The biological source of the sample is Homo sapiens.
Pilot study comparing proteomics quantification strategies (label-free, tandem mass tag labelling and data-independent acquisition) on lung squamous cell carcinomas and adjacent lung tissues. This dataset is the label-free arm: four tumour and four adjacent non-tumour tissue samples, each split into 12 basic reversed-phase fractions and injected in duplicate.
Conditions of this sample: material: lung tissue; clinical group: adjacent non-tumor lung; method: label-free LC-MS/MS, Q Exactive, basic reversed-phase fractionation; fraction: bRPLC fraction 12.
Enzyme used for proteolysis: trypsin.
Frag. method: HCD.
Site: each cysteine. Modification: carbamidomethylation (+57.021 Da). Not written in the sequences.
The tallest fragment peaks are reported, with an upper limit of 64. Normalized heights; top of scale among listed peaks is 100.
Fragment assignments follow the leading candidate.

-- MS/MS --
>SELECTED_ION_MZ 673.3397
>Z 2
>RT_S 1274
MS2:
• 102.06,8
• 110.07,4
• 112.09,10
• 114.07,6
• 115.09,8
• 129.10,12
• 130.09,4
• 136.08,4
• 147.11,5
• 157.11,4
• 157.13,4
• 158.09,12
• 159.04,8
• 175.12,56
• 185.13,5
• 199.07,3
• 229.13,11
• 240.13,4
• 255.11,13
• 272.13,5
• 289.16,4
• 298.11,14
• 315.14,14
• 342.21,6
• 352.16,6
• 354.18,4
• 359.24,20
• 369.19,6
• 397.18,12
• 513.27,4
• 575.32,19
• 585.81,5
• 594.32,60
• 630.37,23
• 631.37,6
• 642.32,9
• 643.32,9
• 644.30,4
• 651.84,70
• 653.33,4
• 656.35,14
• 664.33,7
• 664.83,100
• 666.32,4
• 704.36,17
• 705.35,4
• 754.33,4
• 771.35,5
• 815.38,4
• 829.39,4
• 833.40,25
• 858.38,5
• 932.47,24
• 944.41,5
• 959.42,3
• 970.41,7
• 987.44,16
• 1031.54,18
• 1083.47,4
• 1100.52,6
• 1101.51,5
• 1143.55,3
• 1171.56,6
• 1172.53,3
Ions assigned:
  175.12 y1 +R
  359.24 y3 +LA
  575.32 y5 +SE
  704.36 y6 +E
  833.40 y7 +E
  932.47 y8 +V
  1031.54 y9 +V
  594.32 y10^2 +R
  159.04 b1 +[Carbamyl]-D
  315.14 b2 +R
  513.27 b4 +VV
  642.32 b5 +E
  987.44 b8 +ESE
  1100.52 b9 +L
  1171.56 b10 +A
  157.11 y1-H2O
  158.09 y1-NH3
  229.13 y2-NH3
  342.21 y3-NH3
  585.81 y10-NH3^2
  298.11 b2-NH3
  397.18 b3-NH3
  970.41 b8-NH3
  664.33 precursor-H2O^2
  664.83 precursor-NH3^2
  157.13 LA-CO internal
  185.13 LA internal
  102.06 immonium E
  112.09 immonium R-NH3
Call: [Carbamyl]-DRVVEESELAR (confidence 0.99)
Explained intensity: 65%
From protein: Complement component C9 (C9, P02748)
Precursor neutral mass: 1344.665 Da
Residues the ladder does not order: S7-E8